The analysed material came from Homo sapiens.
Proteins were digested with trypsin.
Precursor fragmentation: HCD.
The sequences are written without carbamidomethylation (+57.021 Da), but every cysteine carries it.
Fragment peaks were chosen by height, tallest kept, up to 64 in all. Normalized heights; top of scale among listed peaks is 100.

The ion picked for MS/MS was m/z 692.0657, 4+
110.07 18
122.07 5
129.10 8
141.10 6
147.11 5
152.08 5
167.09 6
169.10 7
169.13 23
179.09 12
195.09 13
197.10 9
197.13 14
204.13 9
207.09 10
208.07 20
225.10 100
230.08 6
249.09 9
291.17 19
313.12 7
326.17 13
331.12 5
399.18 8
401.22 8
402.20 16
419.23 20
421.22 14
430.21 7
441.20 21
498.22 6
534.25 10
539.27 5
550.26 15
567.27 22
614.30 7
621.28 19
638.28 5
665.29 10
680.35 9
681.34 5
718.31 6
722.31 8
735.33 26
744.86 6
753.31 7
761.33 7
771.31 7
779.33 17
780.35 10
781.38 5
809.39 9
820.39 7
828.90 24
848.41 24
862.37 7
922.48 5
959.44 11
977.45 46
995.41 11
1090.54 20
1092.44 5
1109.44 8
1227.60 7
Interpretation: SHPVEDGGTDNPAFNHIELNSDQSGK 99%
Modifications: none
Calculated mass: 2764.2325 Da
Mass error: +0.4 ppm
Backbone bonds with an ion: 20 of 25
Protein: Sodium-coupled monocarboxylate transporter 1 (SLC5A8, Q8N695)
Position in protein: 579-604
Organism: Homo sapiens
Precursor neutral mass: 2764.234 Da
Stretches of unproven order: S1-H2, P3-V4, T9-D10, P12-A13, F14-N15
Peak labels:
147.11  y1
204.13  y2
291.17  y3
419.23  y4
534.25  y5
621.28  y6
735.33  y7
848.41  y8
977.45  y9
1090.54  y10
1227.60  y11
614.30  y11^2
744.86  y13^2
828.90  y15^2
225.10  b2
421.22  b4
550.26  b5
665.29  b6
722.31  b7
779.33  b8
995.41  b10
1109.44  b11
129.10  y1-18
401.22  y4-18
402.20  y4-17
959.44  y9-18
820.39  y15-17^2
207.09  b2-18
761.33  b8-18
862.37  b9-18
197.10  a2
141.10  internal PA-28
169.10  internal PA
169.13  internal PV-28
197.13  internal PV
230.08  internal DN
313.12  internal TDN-18
326.17  internal PVE
331.12  internal TDN
399.18  internal FNH
430.21  internal NPAF
441.20  internal PVED
498.22  internal PVEDG
567.27  internal PAFNH
680.35  internal PAFNHI
110.07  H immonium